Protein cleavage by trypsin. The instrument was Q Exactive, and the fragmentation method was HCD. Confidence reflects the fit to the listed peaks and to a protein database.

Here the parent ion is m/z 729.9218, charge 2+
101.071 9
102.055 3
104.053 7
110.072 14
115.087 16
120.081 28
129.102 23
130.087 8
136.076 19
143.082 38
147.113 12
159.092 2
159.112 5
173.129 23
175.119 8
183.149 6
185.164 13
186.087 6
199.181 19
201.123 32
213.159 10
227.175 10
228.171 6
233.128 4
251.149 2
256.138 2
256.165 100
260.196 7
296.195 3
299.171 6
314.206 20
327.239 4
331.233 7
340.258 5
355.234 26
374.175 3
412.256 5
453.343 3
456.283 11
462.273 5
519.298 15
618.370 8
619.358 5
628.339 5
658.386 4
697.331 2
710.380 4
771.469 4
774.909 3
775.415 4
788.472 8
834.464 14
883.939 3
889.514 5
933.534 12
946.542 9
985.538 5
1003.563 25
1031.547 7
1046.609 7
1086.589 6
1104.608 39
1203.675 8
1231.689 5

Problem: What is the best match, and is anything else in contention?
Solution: (carb)-VLVTGGTGLVGMALK, probability 90%

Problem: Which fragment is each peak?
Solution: 256.165 (b2), 1104.608 (y12), 143.082 (b1), 201.123 (internal VT), 355.234 (b3), 1003.563 (y11), 129.102 (y1-H2O), 173.129 (internal VT-CO), 314.206 (y3-NH3), 115.087 (a1), 519.298 (y5), 185.164 (internal LV-CO), 147.113 (y1), 456.283 (b4), 213.159 (internal LV), 946.542 (y10), 618.370 (y6), 788.472 (y8), 1203.675 (y13), 130.087 (y1-NH3), 331.233 (y3), 260.196 (y2), 104.053 (imm(M)), 228.171 (a2), 1086.589 (y12-H2O), 889.514 (y9), 462.273 (y4), 985.538 (y11-H2O), 327.239 (a3), 710.380 (b8-H2O)

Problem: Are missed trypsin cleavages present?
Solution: None were missed.

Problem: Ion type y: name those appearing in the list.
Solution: y1, y2, y3, y4, y5, y6, y8, y9, y10, y11, y12 and y13.

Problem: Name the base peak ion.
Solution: That's b2 at m/z 256.165, in other words the first 2 residues (VL), charge 1+.

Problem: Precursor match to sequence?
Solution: Error +1.0 ppm vs. calculated m/z 729.9211.